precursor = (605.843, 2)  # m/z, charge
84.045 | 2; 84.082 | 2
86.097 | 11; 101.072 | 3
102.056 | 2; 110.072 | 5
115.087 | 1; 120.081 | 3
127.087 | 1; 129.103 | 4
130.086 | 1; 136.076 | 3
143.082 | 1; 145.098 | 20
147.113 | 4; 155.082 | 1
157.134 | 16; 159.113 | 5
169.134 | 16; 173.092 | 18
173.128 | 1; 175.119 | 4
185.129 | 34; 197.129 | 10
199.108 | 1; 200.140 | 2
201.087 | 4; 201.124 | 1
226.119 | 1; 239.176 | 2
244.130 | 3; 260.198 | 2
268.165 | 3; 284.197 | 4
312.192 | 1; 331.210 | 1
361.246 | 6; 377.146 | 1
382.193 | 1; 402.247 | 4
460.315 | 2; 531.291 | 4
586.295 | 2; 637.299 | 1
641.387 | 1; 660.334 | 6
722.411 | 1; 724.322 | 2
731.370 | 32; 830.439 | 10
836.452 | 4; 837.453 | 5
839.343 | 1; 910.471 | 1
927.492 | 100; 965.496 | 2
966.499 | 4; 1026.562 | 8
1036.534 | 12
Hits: {"AIVPVAEEAGVR": "90%"}
Calculated mass: 1209.6717 Da
Share of listed intensity explained: 72%
Bonds covered: 9 of 11
Measured neutral mass: 1209.671 Da
Marked peaks:
| m/z | ion |
|---|---|
| 927.492 | y9 |
| 185.129 | b2 |
| 731.370 | y7 |
| 173.092 | internal AE-CO |
| 157.134 | a2 |
| 169.134 | internal VP-CO |
| 86.097 | imm. L/I |
| 830.439 | y8 |
| 197.129 | internal VP |
| 1026.562 | y10 |
| 660.334 | y6 |
| 175.119 | y1 |
| 531.291 | y5 |
| 284.197 | b3 |
| 201.087 | internal AE |
| 402.247 | y4 |
| 268.165 | internal PVA |
| 102.056 | imm. E |
| 84.045 | imm. E-H2O |
| 331.210 | y3 |
| 910.471 | y9-NH3 |

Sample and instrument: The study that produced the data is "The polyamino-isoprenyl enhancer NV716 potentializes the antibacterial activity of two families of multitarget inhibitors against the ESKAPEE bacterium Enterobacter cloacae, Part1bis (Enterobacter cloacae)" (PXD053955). The biological material was derived from Enterobacter cloacae. Sample conditions: strain: ATCC 23355; material: cell lysate; extract: streptavidin enrichment of click-labelled proteins. Digestion protease: trypsin. Source instrument: Q Exactive Plus. Multiply charged fragments may be listed at their singly charged m/z, since the data were charge-deconvoluted.